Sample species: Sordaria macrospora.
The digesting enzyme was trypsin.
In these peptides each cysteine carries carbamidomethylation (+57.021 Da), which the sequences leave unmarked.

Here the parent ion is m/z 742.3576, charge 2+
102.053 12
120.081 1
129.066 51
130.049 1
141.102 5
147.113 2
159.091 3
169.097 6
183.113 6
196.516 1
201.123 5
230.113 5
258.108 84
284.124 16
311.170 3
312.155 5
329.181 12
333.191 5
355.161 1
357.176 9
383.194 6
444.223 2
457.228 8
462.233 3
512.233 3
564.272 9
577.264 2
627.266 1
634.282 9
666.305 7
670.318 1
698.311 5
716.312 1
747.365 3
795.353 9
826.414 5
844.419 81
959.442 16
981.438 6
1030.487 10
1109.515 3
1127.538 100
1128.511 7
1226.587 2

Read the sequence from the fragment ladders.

Since the precursor at m/z 742.3576 has charge 2+, its neutral mass is 1482.701 Da.

y ions, from the C-terminus, starting at water plus a proton (19.018):
y1 147.113: +128.095 = K
y2 333.191: +186.078 = W
y3 462.233: +129.042 = E
y4 577.264: +115.031 = D
y5 634.282: +57.018 = G
y6 747.365: +113.083 = L/I
y7 844.419: +97.054 = P
y8 959.442: +115.023 = D
y9 1030.487: +71.045 = A
y10 1127.538: +97.051 = P
From the last y ion to the whole peptide (MH+): 356.17 = a gap (residues unknown)

b fragments, read from the N-terminus, starting with one proton (1.007):
b 129.066: +128.059 = a gap that could be Q, or A + G
b 258.108: +129.042 = E
b 357.176: +99.068 = V

The steps fix <128.059>EVPADPLGDEWK, where a mass stands for residues that they leave open. Mass does not tell L from I, so L stands for either.

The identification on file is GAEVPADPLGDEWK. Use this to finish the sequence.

128.059 Da is GA, whose residues add up to 128.059.
Its calculated mass is 1482.699 Da, and the precursor gives 1482.701.

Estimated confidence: 0.99
Interpreted peaks: 1127.54 [y10], 258.11 [b3], 844.42 [y7], 129.07 [b2], 959.44 [y8], 284.12 [internal PAD], 102.05 [immonium E], 329.18 [a4], 1030.49 [y9], 564.27 [y10++], 634.28 [y5], 357.18 [b4], 383.19 [internal VPAD], 169.10 [internal PA], 826.41 [y7-H2O], 230.11 [a3], 333.19 [y2], 698.31 [internal PLGDEW], 141.10 [internal PA-CO], 1109.52 [y10-H2O], 462.23 [y3], 159.09 [immonium W], 747.37 [y6], 512.23 [internal PLGDE], 147.11 [y1], 444.22 [y3-H2O], 577.26 [y4]